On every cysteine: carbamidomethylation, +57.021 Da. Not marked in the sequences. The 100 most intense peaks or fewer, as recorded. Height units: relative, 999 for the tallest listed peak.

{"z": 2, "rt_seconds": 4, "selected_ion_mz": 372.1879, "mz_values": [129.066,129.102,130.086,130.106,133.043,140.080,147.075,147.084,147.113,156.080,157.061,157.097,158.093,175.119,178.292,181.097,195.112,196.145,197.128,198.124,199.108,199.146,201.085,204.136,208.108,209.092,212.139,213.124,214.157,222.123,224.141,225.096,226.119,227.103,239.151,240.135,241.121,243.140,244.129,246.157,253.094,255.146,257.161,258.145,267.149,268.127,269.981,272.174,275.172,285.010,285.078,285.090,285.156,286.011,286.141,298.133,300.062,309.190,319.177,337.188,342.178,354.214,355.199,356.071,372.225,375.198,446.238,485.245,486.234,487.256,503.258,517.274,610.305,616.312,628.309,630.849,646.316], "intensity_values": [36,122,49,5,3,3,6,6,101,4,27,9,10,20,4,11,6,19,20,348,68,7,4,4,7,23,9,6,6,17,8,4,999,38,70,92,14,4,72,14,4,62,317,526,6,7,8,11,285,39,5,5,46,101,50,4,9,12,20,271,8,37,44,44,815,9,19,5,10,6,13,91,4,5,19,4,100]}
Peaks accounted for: y1-NH3 at 158.093; y1 at 175.119; a2 at 199.108; b2-H2O at 209.092; b2 at 227.103; y2-NH3 at 255.146; y2 at 272.174; y3-NH3 at 342.178; y4 at 446.238; y5 at 517.274; y6-H2O at 628.309; y6 at 646.316
Assignment: PEASSPR (prob. 90%)
Formula: C30H50N10O12
Theoretical neutral mass: 742.3610 Da
Error: +0.4 ppm
Backbone bonds with an ion: 5 of 6
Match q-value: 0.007
Precursor neutral mass: 742.361 Da

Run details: Species of origin: Mus musculus. The sample: material: liver; extract: carbamyl-lysine peptide immunoenrichment. Digest: trypsin. The instrument was Orbitrap Fusion Lumos, and the fragmentation method was HCD.